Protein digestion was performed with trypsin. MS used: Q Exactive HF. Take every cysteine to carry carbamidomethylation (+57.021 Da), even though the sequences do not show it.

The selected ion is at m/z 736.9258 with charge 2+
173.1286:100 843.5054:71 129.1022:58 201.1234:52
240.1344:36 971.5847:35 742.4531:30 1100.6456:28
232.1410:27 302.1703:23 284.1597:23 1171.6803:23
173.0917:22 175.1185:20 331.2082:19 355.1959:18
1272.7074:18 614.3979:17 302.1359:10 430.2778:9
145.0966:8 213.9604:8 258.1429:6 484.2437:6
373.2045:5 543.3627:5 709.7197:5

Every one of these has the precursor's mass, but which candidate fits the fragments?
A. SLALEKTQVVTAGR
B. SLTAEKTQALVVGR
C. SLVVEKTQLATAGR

Option B, SLTAEKTQALVVGR. Per candidate, the matched b and y ions number 4 for A, 14 for B and 4 for C.

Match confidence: very high, 99%
Assignments:
a2: 173.1286
y8: 843.5054
b2: 201.1234
int. EK-H2O: 240.1344
y9: 971.5847
y7: 742.4531
y10: 1100.6456
y2: 232.1410
b3: 302.1703
b3-H2O: 284.1597
y11: 1171.6803
int. TA: 173.0917
y1: 175.1185
y3: 331.2082
b4-H2O: 355.1959
y6: 614.3979
int. TAE: 302.1359
y4: 430.2778
int. TA-CO: 145.0966
int. EK: 258.1429
b5-H2O: 484.2437
b4: 373.2045
y5: 543.3627